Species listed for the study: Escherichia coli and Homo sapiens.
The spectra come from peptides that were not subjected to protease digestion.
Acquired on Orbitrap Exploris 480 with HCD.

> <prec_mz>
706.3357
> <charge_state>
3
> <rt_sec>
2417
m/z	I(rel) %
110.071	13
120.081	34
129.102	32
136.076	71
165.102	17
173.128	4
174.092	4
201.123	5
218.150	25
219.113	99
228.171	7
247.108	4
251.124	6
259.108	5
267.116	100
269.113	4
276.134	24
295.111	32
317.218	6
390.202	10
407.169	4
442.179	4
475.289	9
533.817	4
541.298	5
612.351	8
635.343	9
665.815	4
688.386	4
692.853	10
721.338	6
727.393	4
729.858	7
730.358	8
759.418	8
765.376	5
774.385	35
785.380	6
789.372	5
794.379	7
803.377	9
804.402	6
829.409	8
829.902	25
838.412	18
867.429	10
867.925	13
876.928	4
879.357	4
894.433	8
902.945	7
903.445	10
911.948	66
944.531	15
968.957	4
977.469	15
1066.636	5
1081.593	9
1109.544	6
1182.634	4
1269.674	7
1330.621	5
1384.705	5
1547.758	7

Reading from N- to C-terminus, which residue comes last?
A, that is, alanine.

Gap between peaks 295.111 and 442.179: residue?
The distance between the peaks is 147.068, which fits the residue mass of phenylalanine (F), 147.068.

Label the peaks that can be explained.
110.071 immonium H; 120.081 immonium F; 136.076 immonium Y; 201.123 y2-NH3; 218.150 y2; 228.171 int. VK; 267.116 a2; 276.134 int. FQ; 295.111 b2; 317.218 y3; 442.179 b3; 475.289 y5; 541.298 y10^2; 612.351 y6; 635.343 y12^2; 692.853 y13^2; 759.418 y7; 765.376 y14-H2O^2; 774.385 y14^2; 829.409 y15-H2O^2; 829.902 y15-NH3^2; 838.412 y15^2; 902.945 y16-H2O^2; 903.445 y16-NH3^2; 911.948 y16^2; 944.531 y9; 968.957 y17-NH3^2; 977.469 y17^2; 1081.593 y10; 1182.634 y11; 1269.674 y12; 1384.705 y13; 1547.758 y14

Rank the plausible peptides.
YMFQYDSTHGKFHGTVKA [confident]

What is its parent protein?
Glyceraldehyde-3-phosphate dehydrogenase (GAPDH, P04406, Homo sapiens), residues 45 to 62.

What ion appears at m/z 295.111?
m/z 295.111 is b2: the first 2 residues (YM), charge 1+.

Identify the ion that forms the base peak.
What appears at m/z 267.116 is a2, namely the first 2 residues (YM), charge 1+, minus CO.